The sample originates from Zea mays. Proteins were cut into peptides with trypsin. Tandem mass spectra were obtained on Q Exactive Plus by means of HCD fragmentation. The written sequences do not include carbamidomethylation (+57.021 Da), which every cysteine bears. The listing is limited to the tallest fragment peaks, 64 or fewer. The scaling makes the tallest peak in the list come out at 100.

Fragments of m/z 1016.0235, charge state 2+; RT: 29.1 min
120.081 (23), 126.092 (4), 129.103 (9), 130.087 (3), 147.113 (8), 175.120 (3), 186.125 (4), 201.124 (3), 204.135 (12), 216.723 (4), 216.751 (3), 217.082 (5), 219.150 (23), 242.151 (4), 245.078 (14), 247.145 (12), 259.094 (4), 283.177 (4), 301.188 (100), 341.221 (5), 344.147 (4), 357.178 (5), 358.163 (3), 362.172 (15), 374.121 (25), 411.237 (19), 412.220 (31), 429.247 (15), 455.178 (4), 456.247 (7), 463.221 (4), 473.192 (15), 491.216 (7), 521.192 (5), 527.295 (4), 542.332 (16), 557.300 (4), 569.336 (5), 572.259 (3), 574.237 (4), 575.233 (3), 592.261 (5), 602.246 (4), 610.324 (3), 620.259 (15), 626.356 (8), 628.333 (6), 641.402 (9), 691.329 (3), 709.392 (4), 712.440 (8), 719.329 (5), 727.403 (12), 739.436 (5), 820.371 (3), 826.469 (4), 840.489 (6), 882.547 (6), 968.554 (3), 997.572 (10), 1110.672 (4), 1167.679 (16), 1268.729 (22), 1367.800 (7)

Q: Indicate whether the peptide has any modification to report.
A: Yes, the peptide carries malonylation on K11.

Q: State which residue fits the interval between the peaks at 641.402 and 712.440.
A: The spacing comes out at 71.038. That corresponds to alanine (A), residue mass 71.037.

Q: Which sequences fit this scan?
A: FVDEEVTGLDK[Malonyl]AVIQPGK
Match confidence: high
Not ruled out: none close

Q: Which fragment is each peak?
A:
| m/z | ion |
|---|---|
| 147.113 | y1 |
| 204.135 | y2 |
| 301.188 | y3 |
| 429.247 | y4 |
| 542.332 | y5 |
| 641.402 | y6 |
| 712.440 | y7 |
| 247.145 | b2 |
| 362.172 | b3 |
| 491.216 | b4 |
| 620.259 | b5 |
| 719.329 | b6 |
| 820.371 | b7 |
| 129.103 | y1-H2O |
| 130.087 | y1-NH3 |
| 186.125 | y2-H2O |
| 283.177 | y3-H2O |
| 411.237 | y4-H2O |
| 412.220 | y4-NH3 |
| 602.246 | b5-H2O |
| 219.150 | a2 |
| 463.221 | a4 |
| 592.261 | a5 |
| 691.329 | a6 |
| 201.124 | internal-VT |
| 217.082 | internal-DE-CO |
| 242.151 | internal-IQ |
| 245.078 | internal-DE |
| 259.094 | internal-EE |
| 341.221 | internal-VIQ |
| 344.147 | internal-VDE |
| 358.163 | internal-EEV |
| 374.121 | internal-DEE |
| 473.192 | internal-VDEE |
| 120.081 | F immonium |

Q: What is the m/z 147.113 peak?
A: At m/z 147.113: y1, corresponding to the last residue (K), charge 1+.

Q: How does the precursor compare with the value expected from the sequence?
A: The error is +5.7 ppm relative to the theoretical m/z of 1016.0177.

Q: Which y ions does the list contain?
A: y1, y2, y3, y4, y5, y6 and y7.

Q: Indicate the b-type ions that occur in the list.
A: b2, b3, b4, b5, b6 and b7.